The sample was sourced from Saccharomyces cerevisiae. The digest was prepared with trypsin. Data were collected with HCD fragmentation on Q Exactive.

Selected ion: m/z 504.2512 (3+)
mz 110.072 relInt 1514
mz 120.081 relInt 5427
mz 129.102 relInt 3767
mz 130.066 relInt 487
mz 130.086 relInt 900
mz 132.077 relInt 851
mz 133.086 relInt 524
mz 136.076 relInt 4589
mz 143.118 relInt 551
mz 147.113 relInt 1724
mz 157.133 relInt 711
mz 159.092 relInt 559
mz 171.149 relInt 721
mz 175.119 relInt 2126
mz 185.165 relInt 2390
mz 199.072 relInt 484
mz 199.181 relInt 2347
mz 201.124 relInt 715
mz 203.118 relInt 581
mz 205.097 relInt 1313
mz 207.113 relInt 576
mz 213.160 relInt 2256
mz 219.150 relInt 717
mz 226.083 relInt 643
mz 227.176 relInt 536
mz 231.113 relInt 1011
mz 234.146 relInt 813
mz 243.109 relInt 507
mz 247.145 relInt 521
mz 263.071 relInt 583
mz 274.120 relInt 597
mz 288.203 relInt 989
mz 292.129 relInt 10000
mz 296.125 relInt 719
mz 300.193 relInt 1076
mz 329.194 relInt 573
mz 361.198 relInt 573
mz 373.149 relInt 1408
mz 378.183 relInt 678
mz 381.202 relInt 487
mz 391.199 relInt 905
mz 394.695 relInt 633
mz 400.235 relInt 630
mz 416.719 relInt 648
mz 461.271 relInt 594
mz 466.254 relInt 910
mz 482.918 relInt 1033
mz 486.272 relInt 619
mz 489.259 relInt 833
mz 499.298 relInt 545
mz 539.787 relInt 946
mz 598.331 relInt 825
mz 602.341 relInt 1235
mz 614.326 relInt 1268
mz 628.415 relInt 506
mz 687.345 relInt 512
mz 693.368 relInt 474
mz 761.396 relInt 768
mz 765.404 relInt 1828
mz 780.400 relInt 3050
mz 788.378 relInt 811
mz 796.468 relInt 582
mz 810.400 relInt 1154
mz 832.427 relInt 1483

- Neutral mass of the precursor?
  Subtract 1.00728 from the m/z and multiply the result by 3: 1509.732 Da.

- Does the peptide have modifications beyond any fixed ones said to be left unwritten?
  Yes, this peptide carries oxidation on M1.

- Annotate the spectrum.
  {"y1+ +K": 147.113, "y2+ +S": 234.146, "y4+ +NI": 461.271, "y5+ +H": 598.331, "y6+ +Y": 761.396, "y6++": 381.202, "y7+ +A": 832.427, "y7++": 416.719, "y8++ +V": 466.254, "y9++ +F": 539.787, "b2+ +M(ox)D": 263.071, "y1-H2O+": 129.102, "y1-NH3+": 130.086, "b2-CH4SO+": 199.072, "prec-CH4SO+++": 482.918, "immonium H": 110.072, "immonium F": 120.081, "immonium Y": 136.076}

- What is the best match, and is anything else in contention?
  1) M(ox)DGIFVAYHNISK (confidence 99%)

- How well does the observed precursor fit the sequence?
  The m/z calculates to 504.2501, so the error is +2.1 ppm.

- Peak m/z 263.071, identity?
  Ion: b2+. m/z: 263.071. Corresponds to the first 2 residues (MD), charge 1+.